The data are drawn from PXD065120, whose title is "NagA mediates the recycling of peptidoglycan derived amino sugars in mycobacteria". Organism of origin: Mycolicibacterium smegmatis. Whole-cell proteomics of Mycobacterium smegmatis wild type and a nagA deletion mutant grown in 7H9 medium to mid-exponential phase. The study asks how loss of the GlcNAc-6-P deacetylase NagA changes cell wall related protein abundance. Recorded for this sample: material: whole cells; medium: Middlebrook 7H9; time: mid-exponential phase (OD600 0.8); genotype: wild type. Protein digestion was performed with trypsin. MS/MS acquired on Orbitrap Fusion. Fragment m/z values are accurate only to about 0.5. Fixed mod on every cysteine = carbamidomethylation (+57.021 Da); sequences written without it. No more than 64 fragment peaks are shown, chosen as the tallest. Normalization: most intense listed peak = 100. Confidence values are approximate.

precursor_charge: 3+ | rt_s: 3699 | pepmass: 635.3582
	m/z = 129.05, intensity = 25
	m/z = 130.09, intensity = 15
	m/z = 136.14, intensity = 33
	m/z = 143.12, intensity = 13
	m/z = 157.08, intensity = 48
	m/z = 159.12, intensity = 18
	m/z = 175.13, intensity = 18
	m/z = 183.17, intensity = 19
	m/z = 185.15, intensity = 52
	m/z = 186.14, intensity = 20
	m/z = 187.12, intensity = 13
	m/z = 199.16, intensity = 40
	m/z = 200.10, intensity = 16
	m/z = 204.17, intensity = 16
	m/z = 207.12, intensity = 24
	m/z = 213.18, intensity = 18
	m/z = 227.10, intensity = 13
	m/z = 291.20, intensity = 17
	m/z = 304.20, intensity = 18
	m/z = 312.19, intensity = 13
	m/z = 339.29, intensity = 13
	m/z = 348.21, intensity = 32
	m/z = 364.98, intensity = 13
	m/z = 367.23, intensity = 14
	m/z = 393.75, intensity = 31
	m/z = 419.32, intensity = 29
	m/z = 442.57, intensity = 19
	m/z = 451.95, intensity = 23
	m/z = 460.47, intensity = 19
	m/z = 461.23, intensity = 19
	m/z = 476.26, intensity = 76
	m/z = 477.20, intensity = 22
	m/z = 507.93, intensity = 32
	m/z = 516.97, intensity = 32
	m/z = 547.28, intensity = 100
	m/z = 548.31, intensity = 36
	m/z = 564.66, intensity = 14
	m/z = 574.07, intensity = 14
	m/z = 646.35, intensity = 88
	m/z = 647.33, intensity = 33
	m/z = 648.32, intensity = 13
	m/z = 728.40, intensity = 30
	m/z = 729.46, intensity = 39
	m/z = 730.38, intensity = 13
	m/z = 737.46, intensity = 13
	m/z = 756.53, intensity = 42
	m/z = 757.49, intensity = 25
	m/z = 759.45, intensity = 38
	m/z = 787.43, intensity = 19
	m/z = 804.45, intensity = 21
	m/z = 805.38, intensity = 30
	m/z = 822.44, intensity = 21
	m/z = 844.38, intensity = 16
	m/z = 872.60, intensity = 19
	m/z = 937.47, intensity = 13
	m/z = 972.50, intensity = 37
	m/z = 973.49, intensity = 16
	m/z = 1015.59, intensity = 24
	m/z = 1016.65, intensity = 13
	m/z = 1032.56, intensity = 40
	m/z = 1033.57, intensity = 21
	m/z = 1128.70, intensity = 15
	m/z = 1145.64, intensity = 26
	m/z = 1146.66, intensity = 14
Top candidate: QAVLHEGSPLLIVAGAGSGK (prob. 99%)
Modifications: none
Calculated mass: 1903.0527 Da
Cleavages seen: 11 of 19
Protein match: ATP-dependent DNA helicase (pcrA, A0R3N3)
Neutral mass: 1903.053 Da
Stretches of unproven order: Q1-S8, G19-K20
Annotated peaks: 204.17 -> y(2) +GK; 291.20 -> y(3) +S; 348.21 -> y(4) +G; 419.32 -> y(5) +A; 476.26 -> y(6) +G; 547.28 -> y(7) +A; 646.35 -> y(8) +V; 759.45 -> y(9) +I; 872.60 -> y(10) +L; 822.44 -> b(8); 460.47 -> b(9)++ +P; 1032.56 -> b(10) +L; 516.97 -> b(10)++; 1145.64 -> b(11) +L; 804.45 -> b(8)-H2O; 805.38 -> b(8)-NH3; 507.93 -> b(10)-H2O++; 477.20 -> y(6) iso1; 548.31 -> y(7) iso1; 647.33 -> y(8) iso1; 1033.57 -> b(10) iso1; 1146.66 -> b(11) iso1